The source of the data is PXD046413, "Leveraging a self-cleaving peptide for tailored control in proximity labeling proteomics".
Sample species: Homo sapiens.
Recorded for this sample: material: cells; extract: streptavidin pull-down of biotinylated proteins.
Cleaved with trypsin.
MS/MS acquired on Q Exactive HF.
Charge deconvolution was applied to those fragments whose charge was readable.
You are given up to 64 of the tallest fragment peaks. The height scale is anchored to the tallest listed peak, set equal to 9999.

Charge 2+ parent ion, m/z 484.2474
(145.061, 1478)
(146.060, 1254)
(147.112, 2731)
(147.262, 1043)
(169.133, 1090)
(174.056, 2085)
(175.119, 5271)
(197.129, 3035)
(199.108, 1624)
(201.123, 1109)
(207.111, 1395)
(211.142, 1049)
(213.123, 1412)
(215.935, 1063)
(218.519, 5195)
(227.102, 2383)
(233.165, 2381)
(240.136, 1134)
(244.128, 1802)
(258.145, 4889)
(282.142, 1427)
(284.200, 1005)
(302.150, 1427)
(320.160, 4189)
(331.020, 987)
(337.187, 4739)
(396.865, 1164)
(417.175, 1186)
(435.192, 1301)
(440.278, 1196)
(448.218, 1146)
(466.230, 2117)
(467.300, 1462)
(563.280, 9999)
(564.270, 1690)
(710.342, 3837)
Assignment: SGLFPEW[Trp->Kynurenin]K - 90%
Formula: C46H66N10O13 | Calculated mass: 966.4811 Da | Precursor error: -0.9 ppm | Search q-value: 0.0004 | Species: Homo sapiens | Order taken from the database: S1-G2
Peak annotations:
(145.061, 1478) <b2>
(146.060, 1254) <?>
(147.112, 2731) <y1>
(147.262, 1043) <?>
(169.133, 1090) <?>
(174.056, 2085) <?>
(175.119, 5271) <?>
(197.129, 3035) <?>
(199.108, 1624) <int. PE-CO>
(201.123, 1109) <?>
(207.111, 1395) <?>
(211.142, 1049) <?>
(213.123, 1412) <?>
(215.935, 1063) <?>
(218.519, 5195) <?>
(227.102, 2383) <int. PE>
(233.165, 2381) <?>
(240.136, 1134) <b3-H2O>
(244.128, 1802) <?>
(258.145, 4889) <b3>
(282.142, 1427) <y4++>
(284.200, 1005) <?>
(302.150, 1427) <?>
(320.160, 4189) <y2-NH3>
(331.020, 987) <?>
(337.187, 4739) <y2>
(396.865, 1164) <?>
(417.175, 1186) <int. PEW[Trp->Kynurenin]>
(435.192, 1301) <?>
(440.278, 1196) <?>
(448.218, 1146) <y3-H2O>
(466.230, 2117) <y3>
(467.300, 1462) <?>
(563.280, 9999) <y4>
(564.270, 1690) <?>
(710.342, 3837) <y5>